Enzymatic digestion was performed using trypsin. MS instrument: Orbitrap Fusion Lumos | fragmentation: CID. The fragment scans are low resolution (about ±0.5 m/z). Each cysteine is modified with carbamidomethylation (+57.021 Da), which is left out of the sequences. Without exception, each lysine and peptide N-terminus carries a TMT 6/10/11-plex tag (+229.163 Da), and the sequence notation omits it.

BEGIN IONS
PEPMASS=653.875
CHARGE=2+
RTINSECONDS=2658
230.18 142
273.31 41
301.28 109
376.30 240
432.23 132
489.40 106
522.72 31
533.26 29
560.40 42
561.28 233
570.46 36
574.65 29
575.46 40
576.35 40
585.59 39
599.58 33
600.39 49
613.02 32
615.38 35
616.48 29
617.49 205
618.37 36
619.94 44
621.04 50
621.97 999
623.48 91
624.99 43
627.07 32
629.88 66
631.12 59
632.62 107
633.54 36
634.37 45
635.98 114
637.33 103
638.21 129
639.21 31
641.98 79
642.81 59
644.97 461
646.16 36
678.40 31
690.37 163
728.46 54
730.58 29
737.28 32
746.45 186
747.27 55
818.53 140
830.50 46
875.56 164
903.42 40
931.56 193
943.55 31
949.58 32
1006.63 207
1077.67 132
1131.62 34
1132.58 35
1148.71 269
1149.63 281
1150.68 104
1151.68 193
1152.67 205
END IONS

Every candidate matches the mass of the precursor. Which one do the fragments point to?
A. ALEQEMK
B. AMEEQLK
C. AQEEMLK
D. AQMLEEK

Option: B; peptide: AMEEQLK. For the b and y ions, the match counts are 5 for A, 12 for B, 7 for C and 7 for D.

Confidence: almost certain
Explained peaks: 273.31 a1 | 301.28 b1 | 376.30 y1 | 432.23 b2 | 489.40 y2 | 533.26 a3 | 561.28 b3 | 600.39 y3-NH3 | 617.49 y3 | 618.37 y3 13C | 644.97 precursor-H2O^2+ | 690.37 b4 | 728.46 y4-H2O | 746.45 y4 | 747.27 y4 13C | 818.53 b5 | 875.56 y5 | 931.56 b6 | 1006.63 y6